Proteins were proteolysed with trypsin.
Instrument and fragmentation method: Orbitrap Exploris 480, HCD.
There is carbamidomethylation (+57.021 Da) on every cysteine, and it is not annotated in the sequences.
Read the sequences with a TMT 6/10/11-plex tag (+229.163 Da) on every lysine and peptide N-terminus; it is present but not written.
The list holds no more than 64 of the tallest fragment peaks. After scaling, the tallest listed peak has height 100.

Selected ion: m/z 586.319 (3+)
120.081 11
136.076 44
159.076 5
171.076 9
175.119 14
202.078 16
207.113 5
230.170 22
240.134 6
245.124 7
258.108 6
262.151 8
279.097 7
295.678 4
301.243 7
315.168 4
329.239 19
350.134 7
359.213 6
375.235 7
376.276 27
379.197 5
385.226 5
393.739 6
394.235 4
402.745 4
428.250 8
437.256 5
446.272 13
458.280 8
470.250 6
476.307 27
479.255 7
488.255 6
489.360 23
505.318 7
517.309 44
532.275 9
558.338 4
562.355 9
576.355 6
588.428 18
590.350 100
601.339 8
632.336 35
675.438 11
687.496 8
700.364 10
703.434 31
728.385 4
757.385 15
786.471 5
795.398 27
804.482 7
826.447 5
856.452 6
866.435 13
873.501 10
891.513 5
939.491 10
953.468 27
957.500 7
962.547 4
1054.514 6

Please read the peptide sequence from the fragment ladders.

Since the precursor at m/z 586.319 has charge 3+, its neutral mass is 1755.935 Da.

Here is the y series, read from the C-terminus and starting from water plus a proton (19.018):
y1 175.119: +156.101 = R
y2 262.151: +87.032 = S
y3 375.235: +113.084 = L/I
y4 446.272: +71.037 = A
y5 517.309: +71.037 = A
y6 632.336: +115.027 = D
y7 795.398: +163.062 = Y
y8 866.435: +71.037 = A
y9 953.468: +87.033 = S
y10 1054.514: +101.046 = T
Gap from the last y ion to MH+: 702.43 = a stretch that the mass alone does not identify

Take a proton (1.007) as the start and read the b series from the N-terminus:
b1 329.239: +328.232 = V with the terminal +229.16
b2 476.307: +147.068 = F
b3 590.350: +114.043 = N
b4 703.434: +113.084 = L/I
b5 804.482: +101.048 = T
b6 891.513: +87.031 = S
b7 962.547: +71.034 = A

The peptide that matches is VFNLTSAYDAAISR, with a calculated mass of 1755.936 Da. The ladders do not distinguish L from I.

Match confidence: 99%
Marked peaks: 175.12 y1; 262.15 y2; 375.24 y3; 446.27 y4; 517.31 y5; 632.34 y6; 795.40 y7; 866.44 y8; 953.47 y9; 1054.51 y10; 329.24 b1; 476.31 b2; 590.35 b3; 703.43 b4; 804.48 b5; 891.51 b6; 962.55 b7; 245.12 y2-NH3; 786.47 b5-H2O; 873.50 b6-H2O; 301.24 a1; 562.36 a3; 675.44 a4; 159.08 internal SA; 258.11 internal DAA; 279.10 internal YD; 350.13 internal AYD; 120.08 immonium F; 136.08 immonium Y; 230.17 whole tag